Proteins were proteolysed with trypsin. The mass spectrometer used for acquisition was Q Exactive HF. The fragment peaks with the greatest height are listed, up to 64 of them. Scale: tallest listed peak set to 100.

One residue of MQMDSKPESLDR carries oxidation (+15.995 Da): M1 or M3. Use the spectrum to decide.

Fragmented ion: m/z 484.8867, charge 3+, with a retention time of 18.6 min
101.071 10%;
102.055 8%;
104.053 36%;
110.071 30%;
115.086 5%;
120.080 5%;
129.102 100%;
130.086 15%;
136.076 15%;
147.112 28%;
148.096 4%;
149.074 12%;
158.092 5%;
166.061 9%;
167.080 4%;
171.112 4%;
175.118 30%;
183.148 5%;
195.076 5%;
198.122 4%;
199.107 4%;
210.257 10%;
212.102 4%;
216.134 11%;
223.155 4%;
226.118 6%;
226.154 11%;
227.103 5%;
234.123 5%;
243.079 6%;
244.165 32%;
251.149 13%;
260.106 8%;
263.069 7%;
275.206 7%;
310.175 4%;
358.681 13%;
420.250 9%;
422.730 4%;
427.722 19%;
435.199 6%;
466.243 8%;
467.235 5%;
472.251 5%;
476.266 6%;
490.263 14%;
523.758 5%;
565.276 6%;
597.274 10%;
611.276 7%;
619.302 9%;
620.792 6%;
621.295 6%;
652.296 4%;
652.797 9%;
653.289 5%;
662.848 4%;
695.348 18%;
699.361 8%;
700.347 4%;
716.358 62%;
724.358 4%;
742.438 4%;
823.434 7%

The modification must be on M3, not on M1, to fit b2+ at 260.106 and y10++ at 597.274. site: M3 | peptide: MQM[Oxidation]DSKPESLDR.

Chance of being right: 99%
Ions assigned: immonium Q (101.07), immonium E (102.06), immonium M (104.05), y1-NH3+ (158.09), y1+ (175.12), b2-NH3+ (243.08), b2+ (260.11), y6++ (358.68), y7++ (422.73), y8++ (466.24), y4-H2O+ (472.25), y4+ (490.26), y9++ (523.76), y10-CH4SO++ (565.28), y10++ (597.27), y5+ (619.30), y11-H2O++ (652.30), y11-NH3++ (652.80), y6+ (716.36)